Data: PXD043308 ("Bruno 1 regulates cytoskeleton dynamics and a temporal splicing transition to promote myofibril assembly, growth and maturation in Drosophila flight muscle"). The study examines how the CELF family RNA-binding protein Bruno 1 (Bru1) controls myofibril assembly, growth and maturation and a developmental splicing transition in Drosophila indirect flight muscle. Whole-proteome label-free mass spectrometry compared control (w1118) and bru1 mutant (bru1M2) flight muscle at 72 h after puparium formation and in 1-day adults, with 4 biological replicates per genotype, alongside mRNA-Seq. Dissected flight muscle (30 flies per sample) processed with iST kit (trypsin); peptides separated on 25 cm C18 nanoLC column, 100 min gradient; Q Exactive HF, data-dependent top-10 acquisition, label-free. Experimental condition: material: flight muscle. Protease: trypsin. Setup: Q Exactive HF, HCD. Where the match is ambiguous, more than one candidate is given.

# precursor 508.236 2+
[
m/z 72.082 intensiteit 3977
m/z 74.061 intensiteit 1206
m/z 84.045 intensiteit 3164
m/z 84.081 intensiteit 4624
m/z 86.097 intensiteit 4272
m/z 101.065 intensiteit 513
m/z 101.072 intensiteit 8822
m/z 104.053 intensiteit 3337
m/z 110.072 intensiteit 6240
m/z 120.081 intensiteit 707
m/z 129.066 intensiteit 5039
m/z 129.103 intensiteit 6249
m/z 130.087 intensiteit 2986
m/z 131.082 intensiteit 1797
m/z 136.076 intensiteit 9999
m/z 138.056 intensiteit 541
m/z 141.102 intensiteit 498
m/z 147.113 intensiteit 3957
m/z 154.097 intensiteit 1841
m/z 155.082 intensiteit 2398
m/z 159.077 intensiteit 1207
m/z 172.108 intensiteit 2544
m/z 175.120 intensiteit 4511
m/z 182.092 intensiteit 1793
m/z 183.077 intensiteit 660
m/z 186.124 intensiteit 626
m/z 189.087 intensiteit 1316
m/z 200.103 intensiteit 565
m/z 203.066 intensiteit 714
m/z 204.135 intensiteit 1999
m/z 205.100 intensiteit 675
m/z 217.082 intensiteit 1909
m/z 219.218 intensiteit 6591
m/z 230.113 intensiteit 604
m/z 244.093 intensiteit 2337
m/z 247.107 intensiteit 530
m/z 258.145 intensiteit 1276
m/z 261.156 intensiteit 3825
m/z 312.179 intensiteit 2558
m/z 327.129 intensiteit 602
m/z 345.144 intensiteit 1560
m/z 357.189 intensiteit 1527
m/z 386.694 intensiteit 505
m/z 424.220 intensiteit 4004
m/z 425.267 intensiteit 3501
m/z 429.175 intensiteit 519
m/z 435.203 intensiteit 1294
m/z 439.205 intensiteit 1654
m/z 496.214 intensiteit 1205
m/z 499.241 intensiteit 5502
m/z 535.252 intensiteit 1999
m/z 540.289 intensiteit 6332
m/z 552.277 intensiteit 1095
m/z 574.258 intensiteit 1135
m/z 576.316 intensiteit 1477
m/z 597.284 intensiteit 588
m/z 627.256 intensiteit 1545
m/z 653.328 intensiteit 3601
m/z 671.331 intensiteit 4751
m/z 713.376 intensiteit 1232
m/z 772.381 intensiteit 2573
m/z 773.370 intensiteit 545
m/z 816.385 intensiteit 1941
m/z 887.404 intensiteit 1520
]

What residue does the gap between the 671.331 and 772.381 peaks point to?
With a residue mass of 101.048, threonine (T) matches the gap of 101.050.

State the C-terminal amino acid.
Arginine (R).

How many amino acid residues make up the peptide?
9 residues.

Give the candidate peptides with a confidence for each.
GADTMDIHR
Est. probability: 99%
Next best: none

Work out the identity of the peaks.
immonium T (74.061) | immonium L/I (86.097) | a2 (101.072) | immonium M (104.053) | immonium H (110.072) | b2 (129.066) | y1 (175.120) | b3 (244.093) | y2 (312.179) | b4-18 (327.129) | b4 (345.144) | y6^2 (386.694) | y3 (425.267) | y7-18^2 (435.203) | y4 (540.289) | y5-18 (653.328) | y5 (671.331) | y6 (772.381) | y7 (887.404)
Further peaks fit a co-eluting peptide: DSVHGMIQK/2 at m/z 507.76, with y1 (147.113) | b2 (203.066) | b5 (496.214) | y5 (576.316) | b6 (627.256) | y6 (713.376)